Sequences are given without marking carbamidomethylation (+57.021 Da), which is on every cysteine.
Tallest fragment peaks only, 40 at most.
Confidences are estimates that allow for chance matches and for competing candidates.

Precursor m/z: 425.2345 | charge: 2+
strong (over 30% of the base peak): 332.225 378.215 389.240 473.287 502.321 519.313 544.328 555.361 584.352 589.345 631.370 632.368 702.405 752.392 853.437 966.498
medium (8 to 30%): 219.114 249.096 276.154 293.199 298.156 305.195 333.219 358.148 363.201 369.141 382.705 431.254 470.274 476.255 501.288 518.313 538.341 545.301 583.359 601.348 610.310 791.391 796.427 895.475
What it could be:
#1 FAELIEK - 0.90
Modified residues: none
Formula: C40H64N8O12
Precursor error: -11.7 ppm
Intensity explained: 17%
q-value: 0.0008
Neutral mass: 848.454 Da
Fragment assignments: 276.154 y2; 389.240 y3; 502.321 y4; 631.370 y5; 702.405 y6; 219.114 b2

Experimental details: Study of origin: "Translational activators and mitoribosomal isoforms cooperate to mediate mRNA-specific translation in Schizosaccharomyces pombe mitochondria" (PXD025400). Source organism: Schizosaccharomyces pombe 927. The study identifies translational activators (Cbp7, Cbp8) and partners controlling Cytb and Cox1 synthesis in fission yeast mitochondria. cMyc-tagged Cbp7, Mrh5 and Ppr4 were immunoprecipitated from mitochondrial extracts, with an untagged wild type as control, and co-purifying proteins were identified by LC-MS/MS. Conditions of this sample: material: mitochondria; extract: anti-cMyc immunoprecipitate. Enzyme used for proteolysis: trypsin. Spectrometer: timsTOF Pro.